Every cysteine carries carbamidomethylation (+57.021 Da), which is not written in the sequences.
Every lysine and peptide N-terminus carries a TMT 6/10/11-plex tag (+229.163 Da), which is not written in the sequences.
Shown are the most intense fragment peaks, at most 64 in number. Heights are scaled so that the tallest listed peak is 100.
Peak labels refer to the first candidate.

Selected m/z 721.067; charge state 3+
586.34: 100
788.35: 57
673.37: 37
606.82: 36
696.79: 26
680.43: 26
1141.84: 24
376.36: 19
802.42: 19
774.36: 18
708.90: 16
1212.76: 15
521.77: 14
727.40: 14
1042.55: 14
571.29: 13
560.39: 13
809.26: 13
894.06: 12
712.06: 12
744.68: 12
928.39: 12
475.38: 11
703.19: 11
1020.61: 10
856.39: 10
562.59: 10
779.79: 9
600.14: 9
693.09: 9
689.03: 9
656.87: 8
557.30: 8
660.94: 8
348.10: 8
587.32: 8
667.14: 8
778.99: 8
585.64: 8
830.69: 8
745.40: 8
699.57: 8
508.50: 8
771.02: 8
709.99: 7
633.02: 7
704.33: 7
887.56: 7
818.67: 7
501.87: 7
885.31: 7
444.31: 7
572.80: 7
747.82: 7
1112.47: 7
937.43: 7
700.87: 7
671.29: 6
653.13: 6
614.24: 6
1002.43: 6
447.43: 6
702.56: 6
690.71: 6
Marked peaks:
m/z 376.36: y1
m/z 444.31: b2
m/z 475.38: y6²⁺
m/z 521.77: b8²⁺
m/z 557.30: b3
m/z 560.39: y8²⁺
m/z 562.59: b9-H2O²⁺
m/z 571.29: b9²⁺
m/z 586.34: y3
m/z 587.32: y3 iso1
m/z 606.82: b10²⁺
m/z 614.24: b4
m/z 671.29: b11-H2O²⁺
m/z 673.37: y4
m/z 680.43: b11²⁺
m/z 708.90: y11-H2O²⁺
m/z 727.40: b5
m/z 774.36: y12²⁺
m/z 788.35: b13²⁺
m/z 802.42: y5
m/z 856.39: b6
m/z 1020.61: y7
m/z 1042.55: b8
m/z 1212.76: b10
ID: DVLGLEGEVAM[+15.9949]ESPLK 0.99
Modifications: oxidation on M11 | Monoisotopic mass: 2160.1754 Da | Intensity explained: 58% | Backbone bonds with an ion: 12 of 15 | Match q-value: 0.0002 | Measured neutral mass: 2160.179 Da | Order not fixed by the main ion series: D1-V2, G7-E8, P14-L15

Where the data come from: Organism(s): Paratrimastix pyriformis. Experimental condition: material: cells; tmt channels: differential centrifugation subcellular fractions (LOPIT). For digestion, trypsin was used. Mass spectrometer: Orbitrap Fusion. Fragmentation method: CID. Fragment tolerance: 0.5 m/z.